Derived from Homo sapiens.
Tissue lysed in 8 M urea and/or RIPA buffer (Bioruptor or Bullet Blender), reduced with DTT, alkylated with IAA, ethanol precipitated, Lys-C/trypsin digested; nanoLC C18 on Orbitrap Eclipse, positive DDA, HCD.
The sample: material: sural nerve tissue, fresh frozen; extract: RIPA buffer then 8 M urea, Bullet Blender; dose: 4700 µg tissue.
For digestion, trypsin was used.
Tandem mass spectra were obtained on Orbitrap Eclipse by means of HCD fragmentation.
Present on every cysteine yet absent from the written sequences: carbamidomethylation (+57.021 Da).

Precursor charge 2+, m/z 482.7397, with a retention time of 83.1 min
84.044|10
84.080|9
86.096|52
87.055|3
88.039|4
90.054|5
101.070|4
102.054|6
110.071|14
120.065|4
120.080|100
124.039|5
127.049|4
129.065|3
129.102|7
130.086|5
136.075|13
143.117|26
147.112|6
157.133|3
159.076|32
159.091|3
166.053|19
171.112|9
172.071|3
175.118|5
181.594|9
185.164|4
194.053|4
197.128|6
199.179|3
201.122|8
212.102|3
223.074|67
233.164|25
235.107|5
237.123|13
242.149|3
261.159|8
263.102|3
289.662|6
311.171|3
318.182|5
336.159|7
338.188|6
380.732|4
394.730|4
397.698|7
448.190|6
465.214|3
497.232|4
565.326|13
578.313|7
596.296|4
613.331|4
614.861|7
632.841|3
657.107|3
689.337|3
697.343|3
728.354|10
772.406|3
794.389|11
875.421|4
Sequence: GLASANVDFA (confidence 0.60)
Measured neutral mass: 963.465 Da
Interpreted peaks:
84.044|10 = unassigned
84.080|9 = unassigned
86.096|52 = imm(L/I)
87.055|3 = imm(N)
88.039|4 = imm(D)
90.054|5 = y1
101.070|4 = unassigned
102.054|6 = unassigned
110.071|14 = unassigned
120.065|4 = unassigned
120.080|100 = imm(F)
124.039|5 = unassigned
127.049|4 = unassigned
129.065|3 = unassigned
129.102|7 = unassigned
130.086|5 = unassigned
136.075|13 = unassigned
143.117|26 = a2
147.112|6 = unassigned
157.133|3 = unassigned
159.076|32 = unassigned
159.091|3 = unassigned
166.053|19 = unassigned
171.112|9 = b2
172.071|3 = unassigned
175.118|5 = unassigned
181.594|9 = unassigned
185.164|4 = unassigned
194.053|4 = unassigned
197.128|6 = unassigned
199.179|3 = unassigned
201.122|8 = unassigned
212.102|3 = unassigned
223.074|67 = unassigned
233.164|25 = unassigned
235.107|5 = unassigned
237.123|13 = y2
242.149|3 = b3
261.159|8 = unassigned
263.102|3 = unassigned
289.662|6 = unassigned
311.171|3 = b4-18
318.182|5 = unassigned
336.159|7 = unassigned
338.188|6 = unassigned
380.732|4 = unassigned
394.730|4 = unassigned
397.698|7 = unassigned
448.190|6 = unassigned
465.214|3 = unassigned
497.232|4 = b6-17
565.326|13 = unassigned
578.313|7 = unassigned
596.296|4 = b7-17
613.331|4 = b7
614.861|7 = unassigned
632.841|3 = unassigned
657.107|3 = unassigned
689.337|3 = unassigned
697.343|3 = unassigned
728.354|10 = b8
772.406|3 = unassigned
794.389|11 = unassigned
875.421|4 = b9